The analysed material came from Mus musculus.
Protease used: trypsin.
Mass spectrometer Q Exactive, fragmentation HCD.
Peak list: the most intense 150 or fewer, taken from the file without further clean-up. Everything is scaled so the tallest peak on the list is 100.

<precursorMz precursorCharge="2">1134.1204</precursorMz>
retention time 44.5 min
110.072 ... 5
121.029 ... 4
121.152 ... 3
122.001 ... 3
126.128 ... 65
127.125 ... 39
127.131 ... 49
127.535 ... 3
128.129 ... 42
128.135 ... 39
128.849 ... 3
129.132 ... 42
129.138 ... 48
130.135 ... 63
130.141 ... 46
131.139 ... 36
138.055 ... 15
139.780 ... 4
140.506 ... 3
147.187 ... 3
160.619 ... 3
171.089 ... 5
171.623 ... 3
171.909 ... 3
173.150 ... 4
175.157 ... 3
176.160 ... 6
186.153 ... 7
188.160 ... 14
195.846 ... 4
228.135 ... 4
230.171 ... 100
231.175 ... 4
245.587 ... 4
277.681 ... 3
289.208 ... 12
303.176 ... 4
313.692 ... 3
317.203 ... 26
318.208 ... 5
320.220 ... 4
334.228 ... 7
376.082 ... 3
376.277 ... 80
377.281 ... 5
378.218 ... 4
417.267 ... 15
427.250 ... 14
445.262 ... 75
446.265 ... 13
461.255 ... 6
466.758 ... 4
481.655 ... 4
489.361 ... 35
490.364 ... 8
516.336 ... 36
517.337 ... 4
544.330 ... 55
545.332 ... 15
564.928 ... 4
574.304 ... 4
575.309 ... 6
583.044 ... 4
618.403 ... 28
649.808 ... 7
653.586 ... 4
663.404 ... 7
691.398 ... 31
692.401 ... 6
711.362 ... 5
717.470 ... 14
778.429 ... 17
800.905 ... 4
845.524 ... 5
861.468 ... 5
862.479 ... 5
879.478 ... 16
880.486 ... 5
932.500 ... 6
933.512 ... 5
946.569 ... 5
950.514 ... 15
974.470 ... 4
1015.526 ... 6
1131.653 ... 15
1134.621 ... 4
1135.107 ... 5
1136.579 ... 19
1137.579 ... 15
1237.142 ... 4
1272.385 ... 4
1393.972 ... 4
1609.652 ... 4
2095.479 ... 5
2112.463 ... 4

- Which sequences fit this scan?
  (+229.16)-SQVFSTAADGQTQVEIK(+229.16)
How sure: firm, 99%

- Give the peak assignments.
  126.128 reporter, 127.125 reporter, 127.131 reporter, 128.129 reporter, 128.135 reporter, 129.132 reporter, 129.138 reporter, 130.135 reporter, 130.141 reporter, 131.139 reporter, 228.135 int. QV, 230.171 whole tag, 231.175 whole tag 13C, 289.208 a1, 317.203 b1, 318.208 b1 13C, 376.277 y1, 377.281 y1 13C, 417.267 a2, 427.250 b2-H2O, 445.262 b2, 446.265 b2 13C, 489.361 y2, 490.364 y2 13C, 516.336 a3, 517.337 a3 13C, 544.330 b3, 545.332 b3 13C, 618.403 y3, 663.404 a4, 691.398 b4, 692.401 b4 13C, 717.470 y4, 778.429 b5, 845.524 y5, 861.468 b6-H2O, 862.479 b6-H2O 13C, 879.478 b6, 880.486 b6 13C, 932.500 b7-H2O, 946.569 y6, 950.514 b7, 1131.653 y8, 1136.579 b9, 1137.579 b9 13C

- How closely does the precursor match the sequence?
  Theory gives m/z 1134.1178; the error is then +2.3 ppm.

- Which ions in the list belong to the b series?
  b1, b2, b3, b4, b5, b6, b7 and b9.

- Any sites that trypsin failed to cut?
  Count: 0.

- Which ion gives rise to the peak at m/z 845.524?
  mz=845.524; ion=y5; description=the last 5 residues (QVEIK), charge 1+